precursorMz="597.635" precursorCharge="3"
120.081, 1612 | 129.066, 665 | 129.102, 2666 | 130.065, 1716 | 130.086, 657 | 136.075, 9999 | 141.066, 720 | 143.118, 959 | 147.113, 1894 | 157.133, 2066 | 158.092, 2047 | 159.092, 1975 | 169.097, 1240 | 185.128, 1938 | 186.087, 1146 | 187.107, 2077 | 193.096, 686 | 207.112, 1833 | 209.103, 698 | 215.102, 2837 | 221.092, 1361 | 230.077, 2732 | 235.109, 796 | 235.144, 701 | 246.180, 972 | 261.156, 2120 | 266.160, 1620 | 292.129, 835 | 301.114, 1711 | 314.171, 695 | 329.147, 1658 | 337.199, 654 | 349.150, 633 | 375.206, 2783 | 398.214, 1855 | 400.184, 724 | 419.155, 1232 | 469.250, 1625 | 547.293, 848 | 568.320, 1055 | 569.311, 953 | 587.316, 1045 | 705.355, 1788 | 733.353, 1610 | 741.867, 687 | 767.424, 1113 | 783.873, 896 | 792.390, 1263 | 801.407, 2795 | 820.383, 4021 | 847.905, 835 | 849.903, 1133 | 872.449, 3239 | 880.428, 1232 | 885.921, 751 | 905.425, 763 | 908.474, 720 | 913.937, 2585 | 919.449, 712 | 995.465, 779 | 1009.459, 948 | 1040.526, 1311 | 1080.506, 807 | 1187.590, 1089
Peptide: KGVNSTVDAVN[+0.9840]GTWDVK (prob. 99%)
PTMs: deamidation on N11 | Intensity explained: 25% | Cleavages seen: 8 of 16 | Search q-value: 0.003 | Observed mass: 1789.883 Da
Labelled peaks:
y1+ +K	147.113
y2+ +V	246.180
y4+ +WD	547.293
y6+ +GT	705.355
y7+ +N[+0.9840]	820.383
y8+ +V	919.449
b6+	587.316
b8+ +VD	801.407
b9+ +A	872.449
y1-H2O+	129.102
y1-NH3+	130.086
b2-NH3+	169.097
b6-H2O+	569.311
Imm-W	159.092

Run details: The digesting enzyme was trypsin. Fragmentation by HCD; spectra measured on Q Exactive HF.